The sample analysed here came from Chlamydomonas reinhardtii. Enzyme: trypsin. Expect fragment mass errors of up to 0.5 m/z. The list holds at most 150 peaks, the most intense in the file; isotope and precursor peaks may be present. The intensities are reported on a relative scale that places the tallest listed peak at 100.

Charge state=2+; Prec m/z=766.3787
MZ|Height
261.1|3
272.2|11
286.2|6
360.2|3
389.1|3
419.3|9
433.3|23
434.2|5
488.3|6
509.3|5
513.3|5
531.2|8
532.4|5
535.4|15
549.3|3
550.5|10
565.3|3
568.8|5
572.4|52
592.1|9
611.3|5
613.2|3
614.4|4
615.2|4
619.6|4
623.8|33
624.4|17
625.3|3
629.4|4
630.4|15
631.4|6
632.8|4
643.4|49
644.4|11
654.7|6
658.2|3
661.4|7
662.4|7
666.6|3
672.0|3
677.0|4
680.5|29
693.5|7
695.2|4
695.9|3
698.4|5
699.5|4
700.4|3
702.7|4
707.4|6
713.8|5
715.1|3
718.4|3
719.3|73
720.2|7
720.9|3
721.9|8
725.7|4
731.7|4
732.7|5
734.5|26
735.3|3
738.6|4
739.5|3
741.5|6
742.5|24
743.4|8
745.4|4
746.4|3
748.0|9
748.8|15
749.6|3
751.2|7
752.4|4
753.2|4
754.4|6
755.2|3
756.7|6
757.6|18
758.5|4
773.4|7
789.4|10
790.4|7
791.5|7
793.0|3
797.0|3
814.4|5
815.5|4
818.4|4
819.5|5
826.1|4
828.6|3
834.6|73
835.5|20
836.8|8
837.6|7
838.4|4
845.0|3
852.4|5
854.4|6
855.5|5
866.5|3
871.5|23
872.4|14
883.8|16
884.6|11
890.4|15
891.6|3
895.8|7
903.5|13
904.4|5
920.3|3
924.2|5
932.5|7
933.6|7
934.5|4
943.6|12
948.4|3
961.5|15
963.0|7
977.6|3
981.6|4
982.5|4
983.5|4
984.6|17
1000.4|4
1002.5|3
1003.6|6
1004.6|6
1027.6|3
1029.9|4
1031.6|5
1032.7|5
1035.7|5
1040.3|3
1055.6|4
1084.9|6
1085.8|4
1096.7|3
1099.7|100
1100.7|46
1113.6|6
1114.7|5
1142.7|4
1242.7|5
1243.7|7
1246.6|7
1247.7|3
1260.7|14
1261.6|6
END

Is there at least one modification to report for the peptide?
Yes. To report: oxidation on M4 and oxidation on M11.

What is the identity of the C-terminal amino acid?
R = arginine.

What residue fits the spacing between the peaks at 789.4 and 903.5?
With a residue mass of 114.0, asparagine (N) matches the gap of 114.1.

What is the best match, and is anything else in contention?
TAIM[+15.9949]PVNQELM[+15.9949]PR
Assignment confidence: secure

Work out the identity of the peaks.
y2 272.2
b3 286.2
y3 419.3
b4 433.3
b4 M+1 434.2
y9++ 550.5
y10++ 623.8
b6 629.4
y5-H2O 643.4
y5-H2O M+1 644.4
y5 661.4
y11++ 680.5
precursor-H2O++ 757.6
y6 789.4
y6 M+1 790.4
b8 871.5
b8 M+1 872.4
y7 903.5
y7 M+1 904.4
b9-NH3 983.5
y8-H2O 984.6
y9 1099.7
y9 M+1 1100.7
b10 1113.6
y10 1246.6
y10 M+1 1247.7
b11 1260.7
b11 M+1 1261.6

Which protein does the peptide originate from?
RRM domain-containing protein (CHLRE_10g439700v5, A8IIL8), residues 270 to 282.